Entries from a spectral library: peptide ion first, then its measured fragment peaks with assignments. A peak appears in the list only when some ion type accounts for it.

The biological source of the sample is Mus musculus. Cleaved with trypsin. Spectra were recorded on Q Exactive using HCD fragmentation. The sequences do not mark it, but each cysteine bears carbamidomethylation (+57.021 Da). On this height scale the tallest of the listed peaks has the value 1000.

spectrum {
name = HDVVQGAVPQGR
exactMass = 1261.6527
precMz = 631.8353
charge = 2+
'110.072': 90 [Imm-H],
'158.093': 28 [y1-NH3+],
'175.119': 51 [y1+],
'253.094': 72 [b2+],
'352.165': 38 [b3+],
'433.220': 1000 [b4-H2O+],
'451.231': 33 [b4+],
'457.252': 39 [y4+],
'623.326': 29 [prec-NH3++],
'684.378': 37 [y7+],
'812.434': 43 [y8+],
'1010.575': 31 [y10+]
}
Posterior probability: 0.99